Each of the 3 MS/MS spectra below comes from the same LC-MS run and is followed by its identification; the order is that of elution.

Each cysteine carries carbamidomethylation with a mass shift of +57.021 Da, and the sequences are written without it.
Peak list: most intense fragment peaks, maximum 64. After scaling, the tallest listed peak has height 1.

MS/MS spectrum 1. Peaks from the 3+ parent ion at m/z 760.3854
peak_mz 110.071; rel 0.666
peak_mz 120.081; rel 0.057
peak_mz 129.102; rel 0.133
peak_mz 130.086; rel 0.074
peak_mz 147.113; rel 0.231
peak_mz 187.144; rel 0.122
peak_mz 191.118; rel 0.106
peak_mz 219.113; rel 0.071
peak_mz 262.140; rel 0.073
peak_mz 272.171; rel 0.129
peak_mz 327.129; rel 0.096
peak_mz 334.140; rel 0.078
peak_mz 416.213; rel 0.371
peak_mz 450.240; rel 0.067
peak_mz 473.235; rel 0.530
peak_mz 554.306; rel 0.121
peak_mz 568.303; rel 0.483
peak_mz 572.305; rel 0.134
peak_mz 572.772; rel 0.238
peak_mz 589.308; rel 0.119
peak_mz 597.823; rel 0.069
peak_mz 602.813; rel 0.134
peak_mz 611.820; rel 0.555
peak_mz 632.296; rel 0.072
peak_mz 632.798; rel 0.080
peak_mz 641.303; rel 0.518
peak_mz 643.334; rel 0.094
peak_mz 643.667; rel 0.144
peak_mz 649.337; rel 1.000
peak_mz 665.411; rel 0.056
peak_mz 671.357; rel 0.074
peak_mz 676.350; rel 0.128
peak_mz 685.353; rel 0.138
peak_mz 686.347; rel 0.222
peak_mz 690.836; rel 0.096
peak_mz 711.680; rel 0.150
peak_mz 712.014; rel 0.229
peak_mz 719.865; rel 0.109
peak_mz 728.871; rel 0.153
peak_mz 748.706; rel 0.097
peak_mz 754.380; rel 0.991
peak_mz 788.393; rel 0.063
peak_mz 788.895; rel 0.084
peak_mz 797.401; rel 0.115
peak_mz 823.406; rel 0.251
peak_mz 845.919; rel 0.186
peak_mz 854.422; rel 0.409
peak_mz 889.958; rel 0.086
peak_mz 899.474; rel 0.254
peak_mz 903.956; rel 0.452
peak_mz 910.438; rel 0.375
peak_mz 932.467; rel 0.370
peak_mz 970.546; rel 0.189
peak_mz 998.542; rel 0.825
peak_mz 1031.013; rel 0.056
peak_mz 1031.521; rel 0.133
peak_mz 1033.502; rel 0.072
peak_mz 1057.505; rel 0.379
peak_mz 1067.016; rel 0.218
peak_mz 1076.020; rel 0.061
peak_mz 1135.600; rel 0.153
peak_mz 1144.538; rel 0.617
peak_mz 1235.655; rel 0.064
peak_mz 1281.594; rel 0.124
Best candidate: AFDVRPGGVVHSFSHNVGPGDK
Est. probability: 99%
Also possible: n/a
PTMs: none | Molecular formula: C101H151N31O30 | Error: +4.4 ppm | Bonds covered: 15 of 21 | Measured neutral mass: 2278.134 Da
Fragment matches:
peak_mz 110.071; rel 0.666; ion immonium H
peak_mz 120.081; rel 0.057; ion immonium F
peak_mz 129.102; rel 0.133; ion y1-H2O
peak_mz 130.086; rel 0.074; ion y1-NH3
peak_mz 147.113; rel 0.231; ion y1
peak_mz 187.144; rel 0.122; ion ?
peak_mz 191.118; rel 0.106; ion a2
peak_mz 219.113; rel 0.071; ion b2
peak_mz 262.140; rel 0.073; ion y2
peak_mz 272.171; rel 0.129; ion ?
peak_mz 327.129; rel 0.096; ion int(GPGD)
peak_mz 334.140; rel 0.078; ion b3
peak_mz 416.213; rel 0.371; ion y4
peak_mz 450.240; rel 0.067; ion b9++
peak_mz 473.235; rel 0.530; ion y5
peak_mz 554.306; rel 0.121; ion ?
peak_mz 568.303; rel 0.483; ion b11++
peak_mz 572.305; rel 0.134; ion y6
peak_mz 572.772; rel 0.238; ion y11++
peak_mz 589.308; rel 0.119; ion b5
peak_mz 597.823; rel 0.069; ion ?
peak_mz 602.813; rel 0.134; ion b12-H2O++
peak_mz 611.820; rel 0.555; ion b12++
peak_mz 632.296; rel 0.072; ion y12-H2O++
peak_mz 632.798; rel 0.080; ion y12-H2O++ 13C
peak_mz 641.303; rel 0.518; ion y12++
peak_mz 643.334; rel 0.094; ion ?
peak_mz 643.667; rel 0.144; ion ?
peak_mz 649.337; rel 1.000; ion y19+++
peak_mz 665.411; rel 0.056; ion ?
peak_mz 671.357; rel 0.074; ion ?
peak_mz 676.350; rel 0.128; ion b13-H2O++
peak_mz 685.353; rel 0.138; ion b13++
peak_mz 686.347; rel 0.222; ion y7
peak_mz 690.836; rel 0.096; ion y13++
peak_mz 711.680; rel 0.150; ion ?
peak_mz 712.014; rel 0.229; ion ?
peak_mz 719.865; rel 0.109; ion b14-H2O++
peak_mz 728.871; rel 0.153; ion b14++
peak_mz 748.706; rel 0.097; ion ?
peak_mz 754.380; rel 0.991; ion p-H2O+++
peak_mz 788.393; rel 0.063; ion b15-H2O++
peak_mz 788.895; rel 0.084; ion b15-H2O++ 13C
peak_mz 797.401; rel 0.115; ion b15++
peak_mz 823.406; rel 0.251; ion y8
peak_mz 845.919; rel 0.186; ion y17++
peak_mz 854.422; rel 0.409; ion b16++
peak_mz 889.958; rel 0.086; ion ?
peak_mz 899.474; rel 0.254; ion b9
peak_mz 903.956; rel 0.452; ion b17++
peak_mz 910.438; rel 0.375; ion y9
peak_mz 932.467; rel 0.370; ion b18++
peak_mz 970.546; rel 0.189; ion a10
peak_mz 998.542; rel 0.825; ion b10
peak_mz 1031.013; rel 0.056; ion y20++
peak_mz 1031.521; rel 0.133; ion y20++ 13C
peak_mz 1033.502; rel 0.072; ion ?
peak_mz 1057.505; rel 0.379; ion y10
peak_mz 1067.016; rel 0.218; ion b21++
peak_mz 1076.020; rel 0.061; ion ?
peak_mz 1135.600; rel 0.153; ion b11
peak_mz 1144.538; rel 0.617; ion y11
peak_mz 1235.655; rel 0.064; ion ?
peak_mz 1281.594; rel 0.124; ion y12

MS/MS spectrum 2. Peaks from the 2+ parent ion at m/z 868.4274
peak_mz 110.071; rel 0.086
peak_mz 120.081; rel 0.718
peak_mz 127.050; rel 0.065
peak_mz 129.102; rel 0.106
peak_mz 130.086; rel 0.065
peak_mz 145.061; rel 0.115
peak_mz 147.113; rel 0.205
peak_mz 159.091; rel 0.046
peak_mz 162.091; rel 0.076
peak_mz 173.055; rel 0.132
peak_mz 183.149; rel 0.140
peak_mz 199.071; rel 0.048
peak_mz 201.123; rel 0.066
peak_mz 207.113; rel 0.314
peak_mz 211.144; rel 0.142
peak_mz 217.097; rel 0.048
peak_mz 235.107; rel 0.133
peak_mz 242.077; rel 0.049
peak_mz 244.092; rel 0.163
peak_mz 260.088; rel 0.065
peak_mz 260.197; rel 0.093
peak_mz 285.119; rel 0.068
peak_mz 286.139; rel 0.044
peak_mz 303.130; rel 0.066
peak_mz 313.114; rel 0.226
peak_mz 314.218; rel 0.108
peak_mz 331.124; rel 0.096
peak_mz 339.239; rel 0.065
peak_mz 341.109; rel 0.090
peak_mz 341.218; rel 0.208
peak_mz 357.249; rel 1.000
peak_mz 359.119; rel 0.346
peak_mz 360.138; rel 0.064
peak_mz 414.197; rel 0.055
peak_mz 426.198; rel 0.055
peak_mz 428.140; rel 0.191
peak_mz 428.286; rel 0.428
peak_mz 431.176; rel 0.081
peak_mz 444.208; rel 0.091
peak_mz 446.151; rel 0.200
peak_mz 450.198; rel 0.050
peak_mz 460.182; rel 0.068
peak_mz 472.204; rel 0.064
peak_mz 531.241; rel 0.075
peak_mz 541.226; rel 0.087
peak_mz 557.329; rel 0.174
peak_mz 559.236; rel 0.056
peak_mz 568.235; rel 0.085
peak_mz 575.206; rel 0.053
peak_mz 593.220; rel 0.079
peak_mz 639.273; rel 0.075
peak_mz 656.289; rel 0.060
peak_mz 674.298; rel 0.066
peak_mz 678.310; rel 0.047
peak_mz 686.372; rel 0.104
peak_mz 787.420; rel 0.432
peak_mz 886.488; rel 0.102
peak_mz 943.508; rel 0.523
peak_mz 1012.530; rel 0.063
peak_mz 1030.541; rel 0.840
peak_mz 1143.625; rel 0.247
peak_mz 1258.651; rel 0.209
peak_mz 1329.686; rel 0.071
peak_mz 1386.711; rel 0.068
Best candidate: FSN[Deamidated]GADLSGVTEEAPLK
Est. probability: 99%
Also possible: n/a
PTMs: deamidation on N3 | Molecular formula: C75H118N18O29 | Error: +5.2 ppm | Bonds covered: 15 of 16 | Measured neutral mass: 1734.840 Da
Fragment matches:
peak_mz 110.071; rel 0.086; ion ?
peak_mz 120.081; rel 0.718; ion immonium F
peak_mz 127.050; rel 0.065; ion int(SG-H2O)
peak_mz 129.102; rel 0.106; ion y1-H2O
peak_mz 130.086; rel 0.065; ion y1-NH3
peak_mz 145.061; rel 0.115; ion int(SG)
peak_mz 147.113; rel 0.205; ion y1
peak_mz 159.091; rel 0.046; ion ?
peak_mz 162.091; rel 0.076; ion ?
peak_mz 173.055; rel 0.132; ion int(N[Deamidated]G)
peak_mz 183.149; rel 0.140; ion int(PL-CO)
peak_mz 199.071; rel 0.048; ion ?
peak_mz 201.123; rel 0.066; ion int(LS)
peak_mz 207.113; rel 0.314; ion a2
peak_mz 211.144; rel 0.142; ion int(PL)
peak_mz 217.097; rel 0.048; ion b2-H2O
peak_mz 235.107; rel 0.133; ion b2
peak_mz 242.077; rel 0.049; ion int(SN[Deamidated]G-H2O)
peak_mz 244.092; rel 0.163; ion int(N[Deamidated]GA)
peak_mz 260.088; rel 0.065; ion int(SN[Deamidated]G)
peak_mz 260.197; rel 0.093; ion y2
peak_mz 285.119; rel 0.068; ion ?
peak_mz 286.139; rel 0.044; ion ?
peak_mz 303.130; rel 0.066; ion ?
peak_mz 313.114; rel 0.226; ion ?
peak_mz 314.218; rel 0.108; ion ?
peak_mz 331.124; rel 0.096; ion int(SN[Deamidated]GA)
peak_mz 339.239; rel 0.065; ion y3-H2O
peak_mz 341.109; rel 0.090; ion ?
peak_mz 341.218; rel 0.208; ion ?
peak_mz 357.249; rel 1.000; ion y3
peak_mz 359.119; rel 0.346; ion int(N[Deamidated]GAD)
peak_mz 360.138; rel 0.064; ion int(TEE)
peak_mz 414.197; rel 0.055; ion ?
peak_mz 426.198; rel 0.055; ion ?
peak_mz 428.140; rel 0.191; ion ?
peak_mz 428.286; rel 0.428; ion y4
peak_mz 431.176; rel 0.081; ion int(TEEA)
peak_mz 444.208; rel 0.091; ion ?
peak_mz 446.151; rel 0.200; ion ?
peak_mz 450.198; rel 0.050; ion ?
peak_mz 460.182; rel 0.068; ion b5-H2O
peak_mz 472.204; rel 0.064; ion ?
peak_mz 531.241; rel 0.075; ion ?
peak_mz 541.226; rel 0.087; ion ?
peak_mz 557.329; rel 0.174; ion y5
peak_mz 559.236; rel 0.056; ion ?
peak_mz 568.235; rel 0.085; ion ?
peak_mz 575.206; rel 0.053; ion b6-H2O
peak_mz 593.220; rel 0.079; ion b6
peak_mz 639.273; rel 0.075; ion ?
peak_mz 656.289; rel 0.060; ion ?
peak_mz 674.298; rel 0.066; ion ?
peak_mz 678.310; rel 0.047; ion ?
peak_mz 686.372; rel 0.104; ion y6
peak_mz 787.420; rel 0.432; ion y7
peak_mz 886.488; rel 0.102; ion y8
peak_mz 943.508; rel 0.523; ion y9
peak_mz 1012.530; rel 0.063; ion y10-H2O
peak_mz 1030.541; rel 0.840; ion y10
peak_mz 1143.625; rel 0.247; ion y11
peak_mz 1258.651; rel 0.209; ion y12
peak_mz 1329.686; rel 0.071; ion y13
peak_mz 1386.711; rel 0.068; ion y14

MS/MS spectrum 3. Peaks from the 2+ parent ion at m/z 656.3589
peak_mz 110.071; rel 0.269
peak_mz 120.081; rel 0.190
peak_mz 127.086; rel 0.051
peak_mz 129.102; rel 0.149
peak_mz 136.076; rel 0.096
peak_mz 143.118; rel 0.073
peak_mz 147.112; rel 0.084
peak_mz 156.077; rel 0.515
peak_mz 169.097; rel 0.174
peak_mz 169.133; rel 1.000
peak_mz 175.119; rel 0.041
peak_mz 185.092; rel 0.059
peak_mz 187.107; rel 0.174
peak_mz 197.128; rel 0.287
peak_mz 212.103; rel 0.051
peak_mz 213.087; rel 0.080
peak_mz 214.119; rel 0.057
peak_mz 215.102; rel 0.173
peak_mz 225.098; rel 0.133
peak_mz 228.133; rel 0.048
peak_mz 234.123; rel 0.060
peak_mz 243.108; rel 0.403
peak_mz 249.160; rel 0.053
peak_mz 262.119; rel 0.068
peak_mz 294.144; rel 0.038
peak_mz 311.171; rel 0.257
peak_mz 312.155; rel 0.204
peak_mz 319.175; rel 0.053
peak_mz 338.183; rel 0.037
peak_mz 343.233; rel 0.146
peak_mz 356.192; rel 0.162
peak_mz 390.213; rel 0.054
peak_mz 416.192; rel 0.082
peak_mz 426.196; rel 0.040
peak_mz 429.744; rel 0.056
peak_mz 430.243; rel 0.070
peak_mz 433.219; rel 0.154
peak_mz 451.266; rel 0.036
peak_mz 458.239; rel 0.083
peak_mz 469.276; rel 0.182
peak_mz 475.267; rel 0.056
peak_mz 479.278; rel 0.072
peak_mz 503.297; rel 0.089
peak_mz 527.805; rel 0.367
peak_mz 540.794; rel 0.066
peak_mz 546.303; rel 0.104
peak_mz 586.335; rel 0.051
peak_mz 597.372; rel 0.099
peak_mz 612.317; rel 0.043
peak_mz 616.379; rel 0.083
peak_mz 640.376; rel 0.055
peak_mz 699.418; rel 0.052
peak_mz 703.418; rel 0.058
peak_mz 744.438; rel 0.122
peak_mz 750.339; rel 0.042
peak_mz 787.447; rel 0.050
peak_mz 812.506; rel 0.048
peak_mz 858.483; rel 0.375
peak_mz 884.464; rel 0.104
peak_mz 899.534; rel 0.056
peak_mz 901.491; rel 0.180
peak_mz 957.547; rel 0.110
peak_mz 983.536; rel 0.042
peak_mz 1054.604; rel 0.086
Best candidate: [Carbamyl]-VDPVNFKLLSH
Est. probability: 99%
Also possible: n/a
PTMs: carbamylation on the N-terminus | Molecular formula: C60H94N16O17 | Error: +3.8 ppm | Bonds covered: 9 of 10 | Measured neutral mass: 1310.703 Da
Fragment matches:
peak_mz 110.071; rel 0.269; ion immonium H
peak_mz 120.081; rel 0.190; ion immonium F
peak_mz 127.086; rel 0.051; ion ?
peak_mz 129.102; rel 0.149; ion ?
peak_mz 136.076; rel 0.096; ion ?
peak_mz 143.118; rel 0.073; ion ?
peak_mz 147.112; rel 0.084; ion ?
peak_mz 156.077; rel 0.515; ion y1
peak_mz 169.097; rel 0.174; ion ?
peak_mz 169.133; rel 1.000; ion ?
peak_mz 175.119; rel 0.041; ion ?
peak_mz 185.092; rel 0.059; ion ?
peak_mz 187.107; rel 0.174; ion ?
peak_mz 197.128; rel 0.287; ion ?
peak_mz 212.103; rel 0.051; ion ?
peak_mz 213.087; rel 0.080; ion ?
peak_mz 214.119; rel 0.057; ion ?
peak_mz 215.102; rel 0.173; ion ?
peak_mz 225.098; rel 0.133; ion y2-H2O
peak_mz 228.133; rel 0.048; ion ?
peak_mz 234.123; rel 0.060; ion ?
peak_mz 243.108; rel 0.403; ion y2
peak_mz 249.160; rel 0.053; ion ?
peak_mz 262.119; rel 0.068; ion ?
peak_mz 294.144; rel 0.038; ion ?
peak_mz 311.171; rel 0.257; ion int(PVN)
peak_mz 312.155; rel 0.204; ion int(DPV)
peak_mz 319.175; rel 0.053; ion ?
peak_mz 338.183; rel 0.037; ion y3-H2O
peak_mz 343.233; rel 0.146; ion ?
peak_mz 356.192; rel 0.162; ion y3
peak_mz 390.213; rel 0.054; ion int(NFK)
peak_mz 416.192; rel 0.082; ion ?
peak_mz 426.196; rel 0.040; ion int(DPVN)
peak_mz 429.744; rel 0.056; ion y7++
peak_mz 430.243; rel 0.070; ion ?
peak_mz 433.219; rel 0.154; ion ?
peak_mz 451.266; rel 0.036; ion y4-H2O
peak_mz 458.239; rel 0.083; ion int(PVNF)
peak_mz 469.276; rel 0.182; ion y4
peak_mz 475.267; rel 0.056; ion ?
peak_mz 479.278; rel 0.072; ion y8++
peak_mz 503.297; rel 0.089; ion int(NFKL)
peak_mz 527.805; rel 0.367; ion y9++
peak_mz 540.794; rel 0.066; ion ?
peak_mz 546.303; rel 0.104; ion ?
peak_mz 586.335; rel 0.051; ion int(PVNFK)
peak_mz 597.372; rel 0.099; ion y5
peak_mz 612.317; rel 0.043; ion ?
peak_mz 616.379; rel 0.083; ion ?
peak_mz 640.376; rel 0.055; ion ?
peak_mz 699.418; rel 0.052; ion int(PVNFKL)
peak_mz 703.418; rel 0.058; ion ?
peak_mz 744.438; rel 0.122; ion y6
peak_mz 750.339; rel 0.042; ion ?
peak_mz 787.447; rel 0.050; ion ?
peak_mz 812.506; rel 0.048; ion ?
peak_mz 858.483; rel 0.375; ion y7
peak_mz 884.464; rel 0.104; ion ?
peak_mz 899.534; rel 0.056; ion ?
peak_mz 901.491; rel 0.180; ion ?
peak_mz 957.547; rel 0.110; ion y8
peak_mz 983.536; rel 0.042; ion ?
peak_mz 1054.604; rel 0.086; ion y9

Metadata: The origin of the sample is Homo sapiens. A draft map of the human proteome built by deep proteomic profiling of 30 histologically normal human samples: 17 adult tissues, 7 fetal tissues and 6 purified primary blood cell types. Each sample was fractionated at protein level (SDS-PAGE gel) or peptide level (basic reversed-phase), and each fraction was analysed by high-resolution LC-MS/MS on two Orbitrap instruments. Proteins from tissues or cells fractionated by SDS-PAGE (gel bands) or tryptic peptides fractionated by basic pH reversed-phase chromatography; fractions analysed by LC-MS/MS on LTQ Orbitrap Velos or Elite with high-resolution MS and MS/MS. Conditions of this sample: clinical group: histologically normal; time: adult; material: lung; extract: basic reversed-phase peptide fractionation; method: basic reversed-phase fractionation, LTQ Orbitrap Velos; fraction: 14. Spectra were acquired by HCD fragmentation.